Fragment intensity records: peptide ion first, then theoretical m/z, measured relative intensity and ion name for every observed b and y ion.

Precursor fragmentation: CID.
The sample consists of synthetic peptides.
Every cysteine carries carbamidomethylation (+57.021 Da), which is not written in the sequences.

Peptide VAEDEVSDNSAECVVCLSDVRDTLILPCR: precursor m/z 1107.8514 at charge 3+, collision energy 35
[
(1340.130 100) y23++
(859.440 37) y14++
(1296.614 26) y22++
(1239.101 21) y21++
(1038.524 19) y17++
(908.974 18) y15++
(1182.079 17) y20++
(1138.563 15) y19++
(722.882 14) y12++
(1389.665 13) y24++
(1511.699 11) y26++
(545.286 10) y4+
(621.853 10) y10++
(779.424 10) y13++
(1332.592 9) b24++
(1445.676 9) b26++
(958.508 8) y16++
(1246.507 7) b12+
(432.202 6) y3+
(544.225 6) b5+
(643.293 6) b6+
(679.366 6) y11++
(959.395 6) b9+
(572.319 5) y9++
(845.352 5) b8+
(872.502 5) y7+
(1046.427 5) b10+
(1242.699 5) y10+
(658.370 4) y5+
(1604.674 4) b15+
(415.182 3) b4+
(771.455 3) y6+
(987.529 3) y8+
(730.325 2) b7+
(1143.630 2) y9+
(1168.012 2) b21++
(1276.050 2) b23++
(1406.538 2) b13+
(1454.186 2) y25++
(1505.606 2) b14+
(1225.526 1) b22++
(1444.758 1) y12+
(1494.202 1) b27++
(1574.218 1) b28++
(1576.221 1) y27++
(1877.789 1) b17+
]

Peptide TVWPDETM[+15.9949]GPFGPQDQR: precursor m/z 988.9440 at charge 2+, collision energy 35
[
(888.886 100) y15++
(795.846 96) y14++
(700.337 10) y6+
(1001.480 9) y9+
(1590.685 9) y14+
(643.316 4) y5+
(944.458 4) y8+
(1249.563 4) y11+
(1277.551 4) b11+
(303.178 3) y2+
(1148.515 3) y10+
(976.408 2) b8+
(1334.572 2) b12+
(1378.606 2) y12+
(1674.710 2) b15+
(387.203 1) b3+
(418.204 1) y3+
(728.325 1) b6+
(829.373 1) b7+
(1033.430 1) b9+
(1559.683 1) b14+
]

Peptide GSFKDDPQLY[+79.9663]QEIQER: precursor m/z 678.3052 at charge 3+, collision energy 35
[
(744.806 100) b12++
(801.348 75) b13++
(432.220 60) y3+
(865.377 54) b14++
(545.304 52) y4+
(802.405 42) y6+
(494.740 39) b9++
(650.278 37) b6+
(875.389 35) b8+
(1045.435 32) y7+
(929.898 30) b15++
(692.319 27) y10++
(616.255 26) b10++
(579.763 24) y8++
(304.162 20) y2+
(988.473 17) b9+
(438.198 12) b8++
(523.221 11) y7++
(944.927 10) y14++
(871.393 9) y13++
(643.792 8) y9++
(401.706 5) y6++
(807.346 5) y12++
(374.169 4) b7++
(420.224 4) b4+
(535.251 4) b5+
(674.347 4) y5+
(749.832 4) y11++
(1158.519 4) y8+
(1231.503 4) b10+
(216.614 3) y3++
(747.331 2) b7+
(1359.562 1) b11+
]